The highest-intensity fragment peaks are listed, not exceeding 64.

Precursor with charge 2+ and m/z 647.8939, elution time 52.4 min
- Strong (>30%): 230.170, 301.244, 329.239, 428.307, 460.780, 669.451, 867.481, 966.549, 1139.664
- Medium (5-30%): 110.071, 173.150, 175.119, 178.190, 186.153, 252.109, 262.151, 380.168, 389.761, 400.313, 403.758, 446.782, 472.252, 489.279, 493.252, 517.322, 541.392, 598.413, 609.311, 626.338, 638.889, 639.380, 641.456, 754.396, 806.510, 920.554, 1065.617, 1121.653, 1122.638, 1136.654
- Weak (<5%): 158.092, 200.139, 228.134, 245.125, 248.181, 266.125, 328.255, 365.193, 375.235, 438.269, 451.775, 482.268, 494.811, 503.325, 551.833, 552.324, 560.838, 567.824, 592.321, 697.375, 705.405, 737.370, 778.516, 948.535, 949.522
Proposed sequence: [TMT6plex]-VVLGAHNLSR
Estimated probability: 0.99
Other possibilities: nothing close
Modified residues: a TMT 6/10/11-plex tag on the N-terminus | Calculated mass: 1293.7720 Da | Intensity explained: 75% | Bond coverage: 9 of 9 | Taxon: Homo sapiens | Neutral mass: 1293.773 Da | Order taken from the database: none
Fragment annotation:
* 230.170 = whole tag
* 966.549 = y9
* 460.780 = b7 2+
* 329.239 = b1
* 669.451 = b5
* 301.244 = a1
* 428.307 = b2
* 867.481 = y8
* 403.758 = b6 2+
* 754.396 = y7
* 110.071 = imm H
* 175.119 = y1
* 598.413 = b4
* 541.392 = b3
* 638.889 = precursor-H2O 2+
* 641.456 = a5
* 252.109 = int. HN
* 639.380 = precursor-NH3 2+
* 472.252 = y4-NH3
* 626.338 = y5
* 806.510 = b6
* 609.311 = y5-NH3
* 517.322 = b8 2+
* 400.313 = a2
* 920.554 = b7
* 489.279 = y4
* 262.151 = y2
* 380.168 = int. GAHN
* 451.775 = b7-H2O 2+
* 949.522 = y9-NH3
* 365.193 = int. HNL
* 245.125 = y2-NH3
* 778.516 = a6
* 737.370 = y7-NH3
* 375.235 = y3
* 697.375 = y6
* 560.838 = b9 2+
* 158.092 = y1-NH3
* 551.833 = b9-H2O 2+
* 200.139 = int. NL-CO
* 948.535 = y9-H2O
* 228.134 = int. NL
* 552.324 = b9-NH3 2+
* 266.125 = int. GAH

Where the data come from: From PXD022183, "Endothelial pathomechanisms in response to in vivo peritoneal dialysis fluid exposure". The specimen is from Homo sapiens. Digestion protease: trypsin. Fragment spectra were generated by HCD and measured on Q Exactive.